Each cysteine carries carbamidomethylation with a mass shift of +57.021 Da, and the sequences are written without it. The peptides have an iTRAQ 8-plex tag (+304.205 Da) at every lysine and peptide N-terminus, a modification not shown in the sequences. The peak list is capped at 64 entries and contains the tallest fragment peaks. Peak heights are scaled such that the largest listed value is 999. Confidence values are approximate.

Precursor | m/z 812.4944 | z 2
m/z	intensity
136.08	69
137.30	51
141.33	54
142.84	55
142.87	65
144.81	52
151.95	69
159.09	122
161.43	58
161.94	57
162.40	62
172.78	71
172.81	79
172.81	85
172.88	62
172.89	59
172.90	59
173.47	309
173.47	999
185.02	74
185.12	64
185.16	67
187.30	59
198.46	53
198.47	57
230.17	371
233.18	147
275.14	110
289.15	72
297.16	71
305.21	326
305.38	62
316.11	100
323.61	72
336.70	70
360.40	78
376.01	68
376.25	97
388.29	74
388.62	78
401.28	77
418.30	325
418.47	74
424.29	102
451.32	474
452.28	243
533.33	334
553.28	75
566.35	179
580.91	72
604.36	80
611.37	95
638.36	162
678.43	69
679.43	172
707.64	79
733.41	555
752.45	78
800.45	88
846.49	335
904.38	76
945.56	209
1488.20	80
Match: LDAELVLDK
Match confidence: 99%
Modifications: only the fixed ones; Precursor error: +2.3 ppm; Taxon: Saccharomyces cerevisiae; Observed mass: 1622.974 Da; Order not fixed by the main ion series: none
Identified fragments:
136.08	69	?
137.30	51	?
141.33	54	?
142.84	55	?
142.87	65	?
144.81	52	?
151.95	69	?
159.09	122	?
161.43	58	?
161.94	57	?
162.40	62	?
172.78	71	?
172.81	79	?
172.81	85	?
172.88	62	?
172.89	59	?
172.90	59	?
173.47	309	?
173.47	999	?
185.02	74	?
185.12	64	?
185.16	67	?
187.30	59	?
198.46	53	?
198.47	57	?
230.17	371	?
233.18	147	?
275.14	110	?
289.15	72	?
297.16	71	?
305.21	326	whole tag
305.38	62	?
316.11	100	int(DAE)
323.61	72	?
336.70	70	?
360.40	78	?
376.01	68	?
376.25	97	?
388.29	74	?
388.62	78	?
401.28	77	?
418.30	325	b1
418.47	74	?
424.29	102	?
451.32	474	y1
452.28	243	?
533.33	334	b2
553.28	75	?
566.35	179	y2
580.91	72	?
604.36	80	b3
611.37	95	?
638.36	162	?
678.43	69	?
679.43	172	y3
707.64	79	?
733.41	555	b4
752.45	78	?
800.45	88	?
846.49	335	b5
904.38	76	?
945.56	209	b6
1488.20	80	?

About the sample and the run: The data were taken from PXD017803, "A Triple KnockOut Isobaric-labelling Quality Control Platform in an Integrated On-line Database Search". Material from Saccharomyces cerevisiae was analysed. Proteins were proteolysed with trypsin. The peptide ions were fragmented by HCD.